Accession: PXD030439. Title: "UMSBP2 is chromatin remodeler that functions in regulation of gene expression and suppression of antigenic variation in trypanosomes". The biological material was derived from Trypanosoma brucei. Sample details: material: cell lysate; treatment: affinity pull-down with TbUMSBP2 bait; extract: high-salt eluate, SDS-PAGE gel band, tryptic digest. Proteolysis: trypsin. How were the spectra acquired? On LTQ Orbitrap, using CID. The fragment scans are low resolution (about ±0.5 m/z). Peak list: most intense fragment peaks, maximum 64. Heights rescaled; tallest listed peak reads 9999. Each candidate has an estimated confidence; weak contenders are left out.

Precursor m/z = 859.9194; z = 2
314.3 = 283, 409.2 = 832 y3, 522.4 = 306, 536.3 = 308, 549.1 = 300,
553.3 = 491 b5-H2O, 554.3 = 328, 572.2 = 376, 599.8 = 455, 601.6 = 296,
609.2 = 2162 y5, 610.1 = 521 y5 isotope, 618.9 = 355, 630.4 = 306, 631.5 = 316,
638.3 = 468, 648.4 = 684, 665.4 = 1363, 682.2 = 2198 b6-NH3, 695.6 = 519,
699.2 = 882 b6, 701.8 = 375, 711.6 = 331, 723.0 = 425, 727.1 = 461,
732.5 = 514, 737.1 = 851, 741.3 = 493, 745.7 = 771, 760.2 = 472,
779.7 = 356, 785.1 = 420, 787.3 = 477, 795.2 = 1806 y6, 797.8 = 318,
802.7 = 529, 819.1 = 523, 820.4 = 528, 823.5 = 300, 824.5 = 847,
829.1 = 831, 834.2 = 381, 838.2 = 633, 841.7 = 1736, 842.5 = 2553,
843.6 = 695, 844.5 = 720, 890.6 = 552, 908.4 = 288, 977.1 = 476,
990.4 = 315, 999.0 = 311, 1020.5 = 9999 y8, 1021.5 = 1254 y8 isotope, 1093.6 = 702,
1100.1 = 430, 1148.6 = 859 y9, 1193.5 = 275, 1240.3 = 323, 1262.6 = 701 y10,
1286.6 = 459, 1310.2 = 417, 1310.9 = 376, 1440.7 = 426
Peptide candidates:
#1 VENNNQPQWSLFSR: 0.99
Share of listed intensity explained: 43% | Measured neutral mass: 1717.824 Da | Order taken from the database: V1-N4, P7-Q8, S10-L11, F12-R14